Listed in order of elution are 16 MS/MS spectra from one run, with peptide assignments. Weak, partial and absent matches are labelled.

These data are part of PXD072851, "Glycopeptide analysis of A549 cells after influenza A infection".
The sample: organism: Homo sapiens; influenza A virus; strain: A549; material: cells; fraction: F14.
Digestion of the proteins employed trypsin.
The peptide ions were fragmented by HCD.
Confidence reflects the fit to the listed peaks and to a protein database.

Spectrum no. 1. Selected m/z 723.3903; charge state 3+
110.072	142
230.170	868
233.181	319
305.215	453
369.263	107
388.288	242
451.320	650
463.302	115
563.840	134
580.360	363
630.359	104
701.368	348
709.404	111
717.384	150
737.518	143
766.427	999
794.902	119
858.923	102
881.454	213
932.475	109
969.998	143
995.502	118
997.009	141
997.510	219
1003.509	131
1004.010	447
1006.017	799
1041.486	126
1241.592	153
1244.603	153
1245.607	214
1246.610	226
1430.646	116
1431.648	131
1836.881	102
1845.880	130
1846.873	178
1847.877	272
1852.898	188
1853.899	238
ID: [+304.2071]-K[+304.2071]TSSNC[+57.0215]N[+0.9840]GEEK[+304.2071] isolated at M+1 (90%)
Labelled peaks: y4 = 766.427 | y1 = 451.320 | cleaved tag = 305.215 | y2 = 580.360 | b7 2+ = 701.368 | y5 = 881.454 | prec-NH3 3+ = 717.384 | b1 = 737.518 | b5 2+ = 563.840 | y10 iso1 = 1431.648 | y6 = 1041.486 | y10 = 1430.646 | b3 2+ = 463.302 | y3 = 709.404 | b1 2+ = 369.263 | b10 2+ = 858.923

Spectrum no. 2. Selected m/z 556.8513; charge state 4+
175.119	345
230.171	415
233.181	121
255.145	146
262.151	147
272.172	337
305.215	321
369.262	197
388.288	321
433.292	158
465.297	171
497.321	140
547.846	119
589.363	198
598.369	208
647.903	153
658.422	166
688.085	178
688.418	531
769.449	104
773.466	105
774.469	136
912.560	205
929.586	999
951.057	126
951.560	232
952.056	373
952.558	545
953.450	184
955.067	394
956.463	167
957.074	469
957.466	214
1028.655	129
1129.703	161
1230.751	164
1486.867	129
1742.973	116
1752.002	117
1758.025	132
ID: [+304.2071]-K[+304.2071]QQTTVPQK[+304.2071]PR isolated at M+1 (99%)
Labelled peaks: y5 = 929.586 | y1 = 175.119 | y2 = 272.172 | cleaved tag = 305.215 | b5 2+ = 598.369 | y5-NH3 = 912.560 | b5-H2O 2+ = 589.363 | b1 2+ = 369.262 | y5 2+ = 465.297 | PQK[+304.2071] internal = 658.422 | y8 = 1230.751 | y7 = 1129.703 | b2 2+ = 433.292 | b6 2+ = 647.903 | y2-NH3 = 255.145 | b3 2+ = 497.321 | y10 = 1486.867 | y6 = 1028.655 | b4 2+ = 547.846

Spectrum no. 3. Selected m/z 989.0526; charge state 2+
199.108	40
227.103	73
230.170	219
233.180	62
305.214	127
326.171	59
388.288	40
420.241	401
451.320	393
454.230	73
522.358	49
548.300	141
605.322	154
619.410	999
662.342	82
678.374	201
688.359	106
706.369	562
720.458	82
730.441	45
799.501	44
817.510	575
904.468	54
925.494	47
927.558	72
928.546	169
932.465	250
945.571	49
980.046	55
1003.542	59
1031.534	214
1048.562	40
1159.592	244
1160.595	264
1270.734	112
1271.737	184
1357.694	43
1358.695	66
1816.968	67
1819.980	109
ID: [+304.2071]-DQGTPEVQPTPAK[+304.2071] isolated at M+1 (99%)
Labelled peaks: y3 = 619.410 | y5 = 817.510 | b4 = 706.369 | b1 = 420.241 | y1 = 451.320 | b8 iso1 = 1160.595 | b6 = 932.465 | b8 = 1159.592 | b7 = 1031.534 | a4 = 678.374 | y9 iso1 = 1271.737 | y6-NH3 = 928.546 | b3 = 605.322 | b2 = 548.300 | cleaved tag = 305.214 | y9 = 1270.734 | b4-H2O = 688.359 | y4 = 720.458 | PEVQ internal = 454.230 | PE internal = 227.103 | y6-H2O = 927.558 | b10 iso1 = 1358.695 | PEV internal = 326.171 | a7 = 1003.542 | prec-NH3 2+ = 980.046 | a6 = 904.468 | y2 = 522.358 | y6 = 945.571 | y5-H2O = 799.501 | b10 = 1357.694 | TP internal = 199.108

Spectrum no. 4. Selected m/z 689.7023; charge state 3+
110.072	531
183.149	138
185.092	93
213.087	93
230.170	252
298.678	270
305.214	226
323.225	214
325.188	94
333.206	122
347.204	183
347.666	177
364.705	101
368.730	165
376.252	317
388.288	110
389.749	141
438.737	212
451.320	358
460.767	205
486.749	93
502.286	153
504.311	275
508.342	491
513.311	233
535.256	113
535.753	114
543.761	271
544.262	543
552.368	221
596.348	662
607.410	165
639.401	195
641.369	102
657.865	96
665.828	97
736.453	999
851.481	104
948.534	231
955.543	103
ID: [+304.2071]-AQHSENDLEEVGK[+304.2071] isolated at M+3 (95%)
Labelled peaks: y4 = 736.453 | b7 2+ iso1 = 544.262 | H immonium = 110.072 | y2 = 508.342 | y1 = 451.320 | b1 = 376.252 | b2 = 504.311 | b7 2+ = 543.761 | cleaved tag = 305.214 | y4 2+ = 368.730 | y3 = 607.410 | b3 = 641.369 | b4 2+ = 364.705

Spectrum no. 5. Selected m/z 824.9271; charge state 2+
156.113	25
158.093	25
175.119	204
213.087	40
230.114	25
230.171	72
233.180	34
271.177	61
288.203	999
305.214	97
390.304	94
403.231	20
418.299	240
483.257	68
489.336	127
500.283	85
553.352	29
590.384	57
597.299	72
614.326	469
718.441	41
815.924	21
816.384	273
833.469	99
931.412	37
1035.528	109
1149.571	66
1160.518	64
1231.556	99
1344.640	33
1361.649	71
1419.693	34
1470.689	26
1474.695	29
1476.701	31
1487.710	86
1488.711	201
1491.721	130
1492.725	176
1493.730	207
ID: [+304.2071]-LATQDSDNPDLR (99%)
Labelled peaks: y2 = 288.203 | y5 = 614.326 | y7 = 816.384 | b1 = 418.299 | y1 = 175.119 | b2 = 489.336 | b7 = 1035.528 | y11 = 1231.556 | b5 = 833.469 | cleaved tag = 305.214 | a1 = 390.304 | y4 = 500.283 | y5-NH3 = 597.299 | b10 = 1361.649 | y4-NH3 = 483.257 | b8 = 1149.571 | y10 = 1160.518 | y2-NH3 = 271.177 | b3 = 590.384 | b4 = 718.441 | PD internal = 213.087 | y8 = 931.412 | TQ internal = 230.114 | y1-NH3 = 158.093 | prec-H2O 2+ = 815.924 | y3 = 403.231

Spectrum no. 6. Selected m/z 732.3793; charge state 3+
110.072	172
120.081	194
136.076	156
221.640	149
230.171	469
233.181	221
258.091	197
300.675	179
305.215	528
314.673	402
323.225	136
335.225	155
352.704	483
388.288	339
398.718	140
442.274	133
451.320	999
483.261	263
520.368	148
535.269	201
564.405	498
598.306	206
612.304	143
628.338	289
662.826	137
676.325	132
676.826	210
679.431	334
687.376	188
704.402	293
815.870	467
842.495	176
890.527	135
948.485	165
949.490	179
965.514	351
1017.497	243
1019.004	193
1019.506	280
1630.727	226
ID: [+304.2071]-RQDFNPC[+57.0215]EYDLK[+304.2071] isolated at M+2 (90%)
Labelled peaks: y1 = 451.320 | cleaved tag = 305.215 | y2 = 564.405 | b3 2+ = 352.704 | b5 = 965.514 | y3 = 679.431 | b3 = 704.402 | b5 2+ = 483.261 | b8 2+ iso1 = 676.826 | PC[+57.0215] internal = 258.091 | F immonium = 120.081 | b3-NH3 = 687.376 | b5-NH3 iso1 = 949.490 | y4 = 842.495 | b5-NH3 = 948.485 | Y immonium = 136.076 | y8-H2O 2+ = 662.826 | b8 2+ = 676.325

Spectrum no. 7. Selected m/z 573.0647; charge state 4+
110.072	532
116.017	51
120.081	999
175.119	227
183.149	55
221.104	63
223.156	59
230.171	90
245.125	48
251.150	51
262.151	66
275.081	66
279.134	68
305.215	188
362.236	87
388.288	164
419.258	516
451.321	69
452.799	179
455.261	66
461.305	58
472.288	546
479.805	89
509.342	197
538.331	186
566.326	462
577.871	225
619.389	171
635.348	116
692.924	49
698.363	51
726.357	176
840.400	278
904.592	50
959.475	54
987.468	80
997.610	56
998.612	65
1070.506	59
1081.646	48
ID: [+304.2071]-GGFC[+57.0215]NFM[+15.9949]HLK[+304.2071]PISR isolated at M+1 (99%)
Labelled peaks: F immonium = 120.081 | y4 = 472.288 | H immonium = 110.072 | b2 = 419.258 | b3 = 566.326 | b5 = 840.400 | y1 = 175.119 | y7 2+ = 577.871 | y6 2+ = 509.342 | cleaved tag = 305.215 | a3 = 538.331 | y5 2+ = 452.799 | b4 = 726.357 | b1 = 362.236 | b6 = 987.468 | C[+57.0215]N internal = 275.081 | y4-NH3 = 455.261 | y2 = 262.151 | HL-CO internal = 223.156 | b7-CH4SO = 1070.506 | a6 = 959.475 | HL internal = 251.150 | a4 = 698.363 | y5 = 904.592 | y2-NH3 = 245.125

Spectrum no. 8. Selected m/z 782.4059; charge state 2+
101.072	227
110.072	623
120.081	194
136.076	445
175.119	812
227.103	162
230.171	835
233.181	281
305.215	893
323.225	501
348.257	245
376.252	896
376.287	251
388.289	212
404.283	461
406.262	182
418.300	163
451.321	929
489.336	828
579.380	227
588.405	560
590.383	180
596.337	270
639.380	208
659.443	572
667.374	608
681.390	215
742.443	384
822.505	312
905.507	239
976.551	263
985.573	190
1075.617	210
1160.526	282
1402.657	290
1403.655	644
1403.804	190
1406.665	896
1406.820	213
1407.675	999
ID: [+304.2071]-VYNYMNAVER isolated at M+1 (50%)
Labelled peaks: cleaved tag = 305.215 | y1 = 175.119 | b1 = 404.283 | Y immonium = 136.076 | a1 = 376.287 | b3 = 681.390

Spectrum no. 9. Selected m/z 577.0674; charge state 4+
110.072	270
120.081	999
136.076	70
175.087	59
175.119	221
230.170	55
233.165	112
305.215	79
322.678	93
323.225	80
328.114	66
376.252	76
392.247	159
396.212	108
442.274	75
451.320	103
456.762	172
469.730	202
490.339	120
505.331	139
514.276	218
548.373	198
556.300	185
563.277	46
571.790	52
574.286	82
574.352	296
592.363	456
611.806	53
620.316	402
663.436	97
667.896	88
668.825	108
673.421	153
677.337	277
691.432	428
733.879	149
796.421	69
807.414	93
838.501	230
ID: [+304.2071]-SISVFINPDDVTRPHFR isolated at M+1 (99%)
Labelled peaks: F immonium = 120.081 | b3 = 592.363 | b4 = 691.432 | y10 2+ = 620.316 | b3-H2O = 574.352 | y11 2+ = 677.337 | H immonium = 110.072 | b5 = 838.501 | y1 = 175.119 | y8 2+ = 514.276 | y4 = 556.300 | y7 2+ = 456.762 | b1 = 392.247 | b4-H2O = 673.421 | y12 2+ = 733.879 | b2 = 505.331 | y11-NH3 2+ = 668.825 | a4 = 663.436 | y13 2+ = 807.414 | cleaved tag = 305.215 | y6-NH3 = 796.421 | PDD internal = 328.114 | y10-NH3 2+ = 611.806 | y9 2+ = 571.790 | y9-NH3 2+ = 563.277

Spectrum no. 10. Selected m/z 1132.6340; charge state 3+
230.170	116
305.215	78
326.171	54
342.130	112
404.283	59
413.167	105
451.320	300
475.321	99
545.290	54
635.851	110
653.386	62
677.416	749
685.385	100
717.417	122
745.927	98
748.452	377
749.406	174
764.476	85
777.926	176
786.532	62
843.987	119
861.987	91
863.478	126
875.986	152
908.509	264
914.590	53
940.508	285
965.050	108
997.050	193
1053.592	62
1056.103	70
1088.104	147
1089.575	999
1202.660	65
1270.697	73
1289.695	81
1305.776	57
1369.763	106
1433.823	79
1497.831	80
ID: [+304.2071]-M[+15.9949]K[+304.2071]EEQVQGPVELLSIPEDAPEK[+304.2071] isolated at M+1 (90%)
Labelled peaks: y7 = 1089.575 | y3 = 677.416 | y4 = 748.452 | y1 = 451.320 | b11 2+ = 940.508 | b12 2+ = 997.050 | b8 2+ = 777.926 | b10 2+ = 875.986 | b14-H2O 2+ = 1088.104 | y5 = 863.478 | PED internal = 342.130 | b5 2+ = 635.851 | b6 = 1369.763 | PEDA internal = 413.167 | b6 2+ = 685.385 | y9 = 1289.695 | b7 = 1497.831 | b7-CH4SO = 1433.823 | cleaved tag = 305.215 | b5 = 1270.697 | y8 = 1202.660 | b13 2+ = 1053.592 | y7 2+ = 545.290 | PVE internal = 326.171

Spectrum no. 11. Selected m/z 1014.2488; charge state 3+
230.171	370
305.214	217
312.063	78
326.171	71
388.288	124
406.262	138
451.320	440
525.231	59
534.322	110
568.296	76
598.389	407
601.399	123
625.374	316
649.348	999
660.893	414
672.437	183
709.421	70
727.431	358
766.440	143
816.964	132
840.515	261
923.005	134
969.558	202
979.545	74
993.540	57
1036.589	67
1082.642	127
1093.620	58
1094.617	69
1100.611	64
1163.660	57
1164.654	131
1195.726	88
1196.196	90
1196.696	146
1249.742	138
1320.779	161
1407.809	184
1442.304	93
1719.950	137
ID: [+304.2071]-TQDPAK[+304.2071]APNTPDILEIEFK[+304.2071] isolated at M+1 (99%)
Labelled peaks: b3 = 649.348 | y1 = 451.320 | b7 2+ = 660.893 | y2 = 598.389 | y3 = 727.431 | b6 2+ = 625.374 | y4 = 840.515 | cleaved tag = 305.214 | y5 = 969.558 | y9 = 1407.809 | PAK[+304.2071]A internal = 672.437 | b7 = 1320.779 | y16 2+ iso1 = 1196.696 | b9 2+ = 766.440 | b1 = 406.262 | b6 = 1249.742 | y12 = 1719.950 | b12 2+ = 923.005 | b10 2+ = 816.964 | y6 = 1082.642 | PAK[+304.2071] internal = 601.399 | b2 = 534.322 | y16 2+ = 1196.196 | y7 = 1195.726 | PDILE internal = 568.296 | b13 2+ = 979.545 | PDI internal = 326.171 | b8 2+ = 709.421 | b15 2+ = 1100.611 | PNTPD internal = 525.231

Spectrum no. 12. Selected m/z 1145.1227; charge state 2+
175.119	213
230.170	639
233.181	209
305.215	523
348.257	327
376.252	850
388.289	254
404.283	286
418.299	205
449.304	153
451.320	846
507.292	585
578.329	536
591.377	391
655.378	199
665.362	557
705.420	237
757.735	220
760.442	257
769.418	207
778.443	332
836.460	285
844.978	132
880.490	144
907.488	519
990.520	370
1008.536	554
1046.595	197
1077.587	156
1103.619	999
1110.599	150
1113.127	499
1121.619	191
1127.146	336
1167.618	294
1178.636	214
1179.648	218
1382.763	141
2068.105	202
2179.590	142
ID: [+304.2071]-AMASLETIGPLMNGM[+15.9949]K[+304.2071] isolated at M+1 (99%)
Labelled peaks: b8-H2O = 1103.619 | b1 = 376.252 | y1 = 451.320 | b2 = 507.292 | b4 = 665.362 | b7 = 1008.536 | b3 = 578.329 | cleaved tag = 305.215 | b6 = 907.488 | y3-CH4SO = 591.377 | b7-H2O = 990.520 | b5 = 778.443 | a1 = 348.257 | y8 = 1167.618 | y5-CH4SO = 836.460 | b5-H2O = 760.442 | y4-CH4SO = 705.420 | b9 iso1 = 1179.648 | b9 = 1178.636 | y4 = 769.418 | y3 = 655.378 | y7-CH4SO = 1046.595 | b8 = 1121.619 | y7 = 1110.599

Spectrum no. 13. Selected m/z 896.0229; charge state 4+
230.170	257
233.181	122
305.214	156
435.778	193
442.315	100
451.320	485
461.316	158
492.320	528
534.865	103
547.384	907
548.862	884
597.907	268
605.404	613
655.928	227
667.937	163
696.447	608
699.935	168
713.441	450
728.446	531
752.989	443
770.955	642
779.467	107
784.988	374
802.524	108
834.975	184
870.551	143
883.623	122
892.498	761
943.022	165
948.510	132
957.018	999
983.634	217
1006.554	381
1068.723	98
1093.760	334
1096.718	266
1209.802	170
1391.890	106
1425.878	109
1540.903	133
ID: [+304.2071]-RPNVVLLLTDDQDEVLGGM[+15.9949]TPLK[+304.2071]K[+304.2071] isolated at M+1 (99%)
Labelled peaks: b14 2+ = 957.018 | y4 2+ = 547.384 | b7 2+ = 548.862 | b13 2+ = 892.498 | b11 2+ = 770.955 | b8 2+ = 605.404 | y8-CH4SO 2+ = 696.447 | y8 2+ = 728.446 | b6 2+ = 492.320 | y1 = 451.320 | b10 2+ = 713.441 | y9-CH4SO 2+ = 752.989 | b15 2+ = 1006.554 | y9 2+ = 784.988 | y4 = 1093.760 | y5 2+ = 597.907 | b7 = 1096.718 | b9 2+ = 655.928 | b6 = 983.634 | b5 2+ = 435.778 | b8 = 1209.802 | y7 2+ = 699.935 | y7-CH4SO 2+ = 667.937 | b1 = 461.316 | cleaved tag = 305.214 | b5 = 870.551 | b11 = 1540.903 | b14-NH3 2+ = 948.510 | y2 = 883.623 | b10 = 1425.878 | y8-CH4SO = 1391.890 | y2 2+ = 442.315 | a7 = 1068.723

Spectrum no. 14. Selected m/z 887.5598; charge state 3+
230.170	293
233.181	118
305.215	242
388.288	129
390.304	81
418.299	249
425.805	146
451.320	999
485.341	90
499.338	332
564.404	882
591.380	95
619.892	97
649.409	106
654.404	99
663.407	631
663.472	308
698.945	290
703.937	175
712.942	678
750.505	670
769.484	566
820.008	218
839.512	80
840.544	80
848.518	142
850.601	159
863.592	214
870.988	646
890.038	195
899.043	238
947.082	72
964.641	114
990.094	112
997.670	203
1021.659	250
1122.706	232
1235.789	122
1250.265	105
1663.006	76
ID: [+304.2071]-LK[+304.2071]FPSGSVLTGTLSVLK[+304.2071] isolated at M+1 (99%)
Labelled peaks: y1 = 451.320 | y2 = 564.404 | b8 2+ = 712.942 | y4 = 750.505 | b7 2+ = 663.407 | b9 2+ = 769.484 | b3 2+ = 499.338 | y3 = 663.472 | y7 = 1021.659 | b1 = 418.299 | cleaved tag = 305.215 | b12 2+ = 899.043 | y8 = 1122.706 | b10 2+ = 820.008 | y5 = 863.592 | b3 = 997.670 | b12-H2O 2+ = 890.038 | b8-H2O 2+ = 703.937 | b2 = 850.601 | b2 2+ = 425.805 | b11 2+ = 848.518 | y9 = 1235.789 | y6 = 964.641 | b14-H2O 2+ = 990.094 | b7-H2O 2+ = 654.404 | b6 2+ = 619.892 | b5 2+ = 591.380 | a1 = 390.304 | b11-H2O 2+ = 839.512 | y14 = 1663.006

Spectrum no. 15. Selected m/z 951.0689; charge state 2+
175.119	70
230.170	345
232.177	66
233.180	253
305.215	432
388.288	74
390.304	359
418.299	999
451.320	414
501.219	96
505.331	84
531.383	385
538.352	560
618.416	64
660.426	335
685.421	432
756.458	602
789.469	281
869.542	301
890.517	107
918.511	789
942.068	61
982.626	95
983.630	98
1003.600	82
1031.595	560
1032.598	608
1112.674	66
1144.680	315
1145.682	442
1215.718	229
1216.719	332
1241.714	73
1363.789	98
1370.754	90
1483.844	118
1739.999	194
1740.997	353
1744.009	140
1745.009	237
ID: [+304.2071]-LLEEEIIAFSK[+304.2071] isolated at M+1 (99%)
Labelled peaks: b1 = 418.299 | b5 = 918.511 | b6 iso1 = 1032.598 | y4 = 756.458 | y2 = 538.352 | b6 = 1031.595 | b7 iso1 = 1145.682 | cleaved tag = 305.215 | y3 = 685.421 | y1 = 451.320 | b2 = 531.383 | a1 = 390.304 | b3 = 660.426 | b8 iso1 = 1216.719 | b7 = 1144.680 | y5 = 869.542 | b4 = 789.469 | b8 = 1215.718 | a5 = 890.517 | y6 iso1 = 983.630 | LEEE internal = 501.219 | y6 = 982.626 | a6 = 1003.600

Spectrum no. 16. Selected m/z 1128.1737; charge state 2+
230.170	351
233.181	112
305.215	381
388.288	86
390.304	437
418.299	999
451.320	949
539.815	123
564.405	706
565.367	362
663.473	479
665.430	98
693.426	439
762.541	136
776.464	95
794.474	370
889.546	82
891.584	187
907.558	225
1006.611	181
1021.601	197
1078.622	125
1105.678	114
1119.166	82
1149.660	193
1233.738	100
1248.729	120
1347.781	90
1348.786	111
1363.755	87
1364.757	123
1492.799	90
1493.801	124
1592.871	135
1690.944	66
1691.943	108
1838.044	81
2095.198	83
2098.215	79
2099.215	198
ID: [+304.2071]-IFQTLNGAVDEVVLK[+304.2071] isolated at M+1 (99%)
Labelled peaks: b1 = 418.299 | y1 = 451.320 | y2 = 564.405 | y3 = 663.473 | b3 = 693.426 | a1 = 390.304 | cleaved tag = 305.215 | b4 = 794.474 | b2 = 565.367 | b5 = 907.558 | b6 = 1021.601 | b8 = 1149.660 | y5 = 891.584 | y6 = 1006.611 | y4 = 762.541 | b7 = 1078.622 | b11 iso1 = 1493.801 | b10 iso1 = 1364.757 | b9 = 1248.729 | y7 = 1105.678 | y10 iso1 = 1348.786 | b13 iso1 = 1691.943 | y9 = 1233.738 | a3 = 665.430 | b4-H2O = 776.464 | y10 = 1347.781 | b11 = 1492.799 | b10 = 1363.755 | prec-NH3 2+ = 1119.166 | b5-H2O = 889.546 | b13 = 1690.944